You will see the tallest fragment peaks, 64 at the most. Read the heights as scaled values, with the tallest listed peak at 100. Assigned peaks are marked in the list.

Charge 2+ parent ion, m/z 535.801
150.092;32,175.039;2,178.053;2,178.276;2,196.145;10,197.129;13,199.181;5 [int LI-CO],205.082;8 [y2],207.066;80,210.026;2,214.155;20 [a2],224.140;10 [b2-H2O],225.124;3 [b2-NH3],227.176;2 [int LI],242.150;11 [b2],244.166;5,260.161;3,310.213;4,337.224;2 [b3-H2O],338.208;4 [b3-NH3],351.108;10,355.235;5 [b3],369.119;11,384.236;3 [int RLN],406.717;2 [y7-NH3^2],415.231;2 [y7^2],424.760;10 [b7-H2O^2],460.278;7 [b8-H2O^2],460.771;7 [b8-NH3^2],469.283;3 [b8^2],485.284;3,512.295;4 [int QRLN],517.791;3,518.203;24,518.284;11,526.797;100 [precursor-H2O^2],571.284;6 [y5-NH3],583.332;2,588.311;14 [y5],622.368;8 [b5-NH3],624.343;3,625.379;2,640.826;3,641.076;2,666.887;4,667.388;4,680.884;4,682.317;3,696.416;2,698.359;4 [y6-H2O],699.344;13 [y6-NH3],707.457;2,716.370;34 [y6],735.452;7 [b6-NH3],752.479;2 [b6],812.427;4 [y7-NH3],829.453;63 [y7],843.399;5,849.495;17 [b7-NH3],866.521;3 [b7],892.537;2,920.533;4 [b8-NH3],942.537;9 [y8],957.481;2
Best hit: QLIQRLNAD
Probability: 99%
Matched intensity: 61%
Bonds covered: 7 of 8
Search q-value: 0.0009
Observed mass: 1069.587 Da

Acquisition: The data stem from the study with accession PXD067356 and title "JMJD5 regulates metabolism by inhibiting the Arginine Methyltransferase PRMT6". The study's record names Homo sapiens and Mus musculus. Sample details: genotype: JMJD5 catalytically dead mutant. Digestion enzyme: trypsin. Setup: Orbitrap Fusion Lumos, HCD.